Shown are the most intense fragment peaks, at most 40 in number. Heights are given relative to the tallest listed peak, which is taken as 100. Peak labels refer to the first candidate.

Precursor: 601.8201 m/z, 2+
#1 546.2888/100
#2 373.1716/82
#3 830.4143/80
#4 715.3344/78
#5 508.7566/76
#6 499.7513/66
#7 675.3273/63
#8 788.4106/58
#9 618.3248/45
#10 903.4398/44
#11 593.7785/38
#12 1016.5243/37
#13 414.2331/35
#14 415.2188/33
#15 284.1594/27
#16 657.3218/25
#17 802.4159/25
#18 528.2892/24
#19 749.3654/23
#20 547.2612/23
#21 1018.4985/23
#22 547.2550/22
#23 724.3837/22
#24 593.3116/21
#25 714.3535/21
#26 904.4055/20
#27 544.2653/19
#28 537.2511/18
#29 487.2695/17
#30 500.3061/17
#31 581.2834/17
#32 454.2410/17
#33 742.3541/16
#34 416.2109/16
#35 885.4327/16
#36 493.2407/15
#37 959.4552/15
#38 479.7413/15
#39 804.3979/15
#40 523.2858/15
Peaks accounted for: 546.2888: y5+; 675.3273: y6+ +E; 788.4106: y7+ +I; 903.4398: y8+ +D; 1016.5243: y9+ +L; 508.7566: y9++; 415.2188: b4+; 657.3218: y6-H2O+; 885.4327: y8-H2O+; 593.3116: prec-NH3++
Sequence: VSLDIEPQSSK (very strong)
Error: +5.5 ppm | Bonds covered: 5 of 10 | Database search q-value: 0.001 | Neutral mass: 1201.626 Da

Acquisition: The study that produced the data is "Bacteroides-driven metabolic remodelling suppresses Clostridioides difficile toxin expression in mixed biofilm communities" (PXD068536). Material from Phocaeicola dorei CL02T00C15 was analysed. Sample conditions: strain: CL02T00C15; medium: SAB+ broth. Enzyme used for proteolysis: trypsin. The spectra were recorded on timsTOF Pro.